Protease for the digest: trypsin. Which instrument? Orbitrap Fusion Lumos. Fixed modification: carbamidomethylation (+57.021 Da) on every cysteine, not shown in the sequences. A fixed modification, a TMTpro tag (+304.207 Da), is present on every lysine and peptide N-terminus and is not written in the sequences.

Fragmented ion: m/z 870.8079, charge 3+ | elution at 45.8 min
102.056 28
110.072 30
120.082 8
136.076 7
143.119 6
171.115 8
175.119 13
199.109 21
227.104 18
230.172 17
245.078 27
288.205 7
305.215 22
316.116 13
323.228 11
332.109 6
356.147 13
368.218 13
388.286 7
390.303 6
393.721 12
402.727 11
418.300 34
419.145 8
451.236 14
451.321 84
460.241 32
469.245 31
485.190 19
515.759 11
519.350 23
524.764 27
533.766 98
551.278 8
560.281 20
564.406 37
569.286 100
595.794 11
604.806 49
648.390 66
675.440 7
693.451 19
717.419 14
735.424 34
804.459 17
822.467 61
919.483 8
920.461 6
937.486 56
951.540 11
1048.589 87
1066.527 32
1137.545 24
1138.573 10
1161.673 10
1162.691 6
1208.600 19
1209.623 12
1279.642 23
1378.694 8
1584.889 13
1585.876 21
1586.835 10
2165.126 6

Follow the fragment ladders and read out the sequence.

In neutral form, the 3+ precursor at m/z 870.8079 has a mass of 2609.402 Da.

y ions read from the C-terminal end; the starting point is water plus a proton (19.018):
y1 451.321: +432.303 = K(+304.21)
y2 564.406: +113.085 = L/I
y3 693.451: +129.045 = E
y5 951.540: +258.089 = tentatively E + E
y6 1048.589: +97.049 = P
y7 1161.673: +113.084 = L/I
Step from the final y ion to the whole peptide (MH+): 1448.74 = residues left unassigned

b series from the N-terminal end, starting value H+ (1.007):
b1 418.300: +417.293 = L/I with the terminal +304.21
b2 519.350: +101.050 = T
b3 648.390: +129.040 = E
b4 735.424: +87.034 = S
b5 822.467: +87.043 = S
b6 937.486: +115.019 = D
b7 1066.527: +129.041 = E
b9 1208.600: +142.073 = tentatively A + A
b10 1279.642: +71.042 = A
b11 1378.694: +99.052 = V

Across the two ladders, b 1378.694 to the complement of y 1161.673: 71.05 = A

Together the steps give LTESSDE[142.073]AVALP[258.089]ELK, with each open stretch written as its mass. L = Leu or Ile.

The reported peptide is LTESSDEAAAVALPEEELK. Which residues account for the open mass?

- AA: calculated 142.074, observed 142.073
- EE: calculated 258.085, observed 258.089
Peptide mass: 2609.393 Da (calculated).

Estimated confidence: 99%
Fragment matches: 451.321 [y_1 +K], 564.406 [y_2 +L], 693.451 [y_3 +E], 951.540 [y_5 +EE], 1048.589 [y_6 +P], 1161.673 [y_7 +L], 418.300 [b_1 +L], 519.350 [b_2 +T], 648.390 [b_3 +E], 735.424 [b_4 +S], 822.467 [b_5 +S], 937.486 [b_6 +D], 1066.527 [b_7 +E], 1208.600 [b_9 +AA], 1279.642 [b_10 +A], 1378.694 [b_11 +V], 675.440 [y_3-H2O], 717.419 [b_4-H2O], 919.483 [b_6-H2O], 390.303 [a_1], 143.119 [AV-CO internal], 171.115 [AV internal], 199.109 [PE-CO internal], 227.104 [PE internal], 245.078 [DE internal], 316.116 [DEA internal], 332.109 [SDE internal], 356.147 [PEE internal], 419.145 [ESSD internal], 485.190 [PEEE internal], 102.056 [Imm-E], 305.215 [cleaved tag]